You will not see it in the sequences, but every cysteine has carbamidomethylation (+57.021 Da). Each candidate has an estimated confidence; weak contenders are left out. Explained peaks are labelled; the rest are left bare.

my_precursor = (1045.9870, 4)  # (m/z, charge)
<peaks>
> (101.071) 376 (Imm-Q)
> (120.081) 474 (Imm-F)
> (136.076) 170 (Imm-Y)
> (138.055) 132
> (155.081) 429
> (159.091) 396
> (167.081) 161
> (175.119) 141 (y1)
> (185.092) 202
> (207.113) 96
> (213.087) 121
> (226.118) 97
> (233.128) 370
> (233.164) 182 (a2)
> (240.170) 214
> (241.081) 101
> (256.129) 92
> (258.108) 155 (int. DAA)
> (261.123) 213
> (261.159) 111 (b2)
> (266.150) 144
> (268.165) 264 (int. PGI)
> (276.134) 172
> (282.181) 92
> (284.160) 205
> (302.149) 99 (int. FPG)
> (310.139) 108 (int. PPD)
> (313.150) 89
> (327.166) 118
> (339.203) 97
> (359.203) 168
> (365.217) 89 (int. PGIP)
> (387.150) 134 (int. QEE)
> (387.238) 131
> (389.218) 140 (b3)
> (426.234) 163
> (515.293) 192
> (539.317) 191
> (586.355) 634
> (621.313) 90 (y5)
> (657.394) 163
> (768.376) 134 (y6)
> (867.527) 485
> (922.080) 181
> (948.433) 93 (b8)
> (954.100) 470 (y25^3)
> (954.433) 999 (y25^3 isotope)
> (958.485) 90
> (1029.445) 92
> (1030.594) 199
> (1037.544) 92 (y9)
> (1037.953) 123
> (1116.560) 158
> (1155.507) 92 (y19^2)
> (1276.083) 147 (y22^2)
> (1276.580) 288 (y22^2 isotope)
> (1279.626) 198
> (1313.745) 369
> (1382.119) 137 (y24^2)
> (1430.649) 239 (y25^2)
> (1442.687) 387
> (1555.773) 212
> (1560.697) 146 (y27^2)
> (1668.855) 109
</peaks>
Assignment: LFQEEFPGIPYPPDAAVECHRGECQSEGVLFFQGNR
ID confidence: 90%
Theoretical neutral mass: 4179.9207 Da
Share of listed intensity explained: 41%
Bond coverage: 12 of 35
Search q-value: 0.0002
Observed mass: 4179.919 Da

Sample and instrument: Sample species: Rattus norvegicus. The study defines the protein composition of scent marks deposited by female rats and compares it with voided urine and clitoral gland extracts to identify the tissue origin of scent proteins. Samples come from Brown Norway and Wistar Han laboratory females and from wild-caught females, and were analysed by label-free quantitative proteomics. Sample conditions: method: nanoLC-MS/MS, data-dependent acquisition, label-free. Protein digestion was performed with trypsin.